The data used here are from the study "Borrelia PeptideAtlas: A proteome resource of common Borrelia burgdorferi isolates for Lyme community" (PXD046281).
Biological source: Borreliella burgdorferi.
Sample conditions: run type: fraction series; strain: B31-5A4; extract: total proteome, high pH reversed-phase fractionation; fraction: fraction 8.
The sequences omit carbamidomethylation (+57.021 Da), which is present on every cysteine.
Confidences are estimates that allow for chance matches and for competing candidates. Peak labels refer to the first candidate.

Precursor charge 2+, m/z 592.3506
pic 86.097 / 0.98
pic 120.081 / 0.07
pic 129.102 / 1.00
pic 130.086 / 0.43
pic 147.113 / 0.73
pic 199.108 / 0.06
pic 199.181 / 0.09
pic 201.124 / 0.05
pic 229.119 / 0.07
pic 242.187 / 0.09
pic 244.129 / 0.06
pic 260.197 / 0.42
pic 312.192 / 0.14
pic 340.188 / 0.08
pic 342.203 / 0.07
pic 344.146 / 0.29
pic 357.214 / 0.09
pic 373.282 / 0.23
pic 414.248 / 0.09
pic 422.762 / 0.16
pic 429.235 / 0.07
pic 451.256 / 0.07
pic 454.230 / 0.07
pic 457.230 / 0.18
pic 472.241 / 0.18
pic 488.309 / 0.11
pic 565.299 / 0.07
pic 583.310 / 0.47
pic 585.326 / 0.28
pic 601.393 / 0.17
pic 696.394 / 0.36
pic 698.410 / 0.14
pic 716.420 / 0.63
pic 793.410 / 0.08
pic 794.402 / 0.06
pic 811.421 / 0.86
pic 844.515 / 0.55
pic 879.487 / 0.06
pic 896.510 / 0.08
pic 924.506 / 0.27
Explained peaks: y1-H2O (129.102); Imm-L/I (86.097); b8 (811.421); y1 (147.113); b6 (583.310); y1-NH3 (130.086); y2 (260.197); b7 (696.394); b9 (924.506); y3 (373.282); y5 (601.393); y4 (488.309); y2-H2O (242.187); b8-H2O (793.410); a9 (896.510); int(LIN[Deamidated]) (342.203); int(IN[Deamidated]) (229.119); b6-H2O (565.299); b8-NH3 (794.402); int(IN[Deamidated]-CO) (201.124)
Proposed peptides: {"[Acetyl]-LGN[Deamidated]AALIN[Deamidated]IIK": "high"}
Chemical formula: C54H94N12O17; Intensity explained: 66%; Neutral mass: 1182.687 Da